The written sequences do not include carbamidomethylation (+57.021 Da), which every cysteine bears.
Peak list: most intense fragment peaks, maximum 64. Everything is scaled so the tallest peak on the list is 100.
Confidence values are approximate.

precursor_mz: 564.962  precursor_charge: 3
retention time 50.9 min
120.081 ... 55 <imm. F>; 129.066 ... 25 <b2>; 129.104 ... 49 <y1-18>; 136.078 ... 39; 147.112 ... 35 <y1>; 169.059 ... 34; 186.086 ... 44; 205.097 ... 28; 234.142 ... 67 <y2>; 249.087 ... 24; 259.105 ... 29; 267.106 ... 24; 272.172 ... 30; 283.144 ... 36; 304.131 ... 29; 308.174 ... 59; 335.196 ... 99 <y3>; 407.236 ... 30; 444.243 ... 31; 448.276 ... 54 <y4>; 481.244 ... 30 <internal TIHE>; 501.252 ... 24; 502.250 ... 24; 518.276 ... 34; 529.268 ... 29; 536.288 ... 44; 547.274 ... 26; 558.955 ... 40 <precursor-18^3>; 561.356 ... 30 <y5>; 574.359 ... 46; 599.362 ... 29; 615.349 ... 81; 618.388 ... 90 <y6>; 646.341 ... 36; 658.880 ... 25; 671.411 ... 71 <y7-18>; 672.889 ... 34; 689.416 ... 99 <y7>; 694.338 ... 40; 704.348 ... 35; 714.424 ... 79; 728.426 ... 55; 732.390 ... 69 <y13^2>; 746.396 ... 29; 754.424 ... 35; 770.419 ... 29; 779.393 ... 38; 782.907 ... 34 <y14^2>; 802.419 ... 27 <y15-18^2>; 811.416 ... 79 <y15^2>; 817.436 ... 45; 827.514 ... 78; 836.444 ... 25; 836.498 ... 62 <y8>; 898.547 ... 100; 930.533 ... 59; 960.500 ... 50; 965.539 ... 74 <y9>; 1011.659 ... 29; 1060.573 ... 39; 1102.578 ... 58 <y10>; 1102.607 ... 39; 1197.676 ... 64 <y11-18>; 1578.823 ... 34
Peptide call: AGTM[Oxidation]TIHEFAGLITSK - 0.99
Calculated monoisotopic mass: 1691.8553 Da
Intensity explained: 41%
Backbone bonds with an ion: 13 of 15
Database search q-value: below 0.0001
Residues the ladder does not order: M4-I6

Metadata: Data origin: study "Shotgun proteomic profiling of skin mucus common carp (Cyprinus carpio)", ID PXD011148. The specimen is from Cyprinus carpio. The peptides come from proteins digested with trypsin. The mass spectrometer used for acquisition was TripleTOF 5600.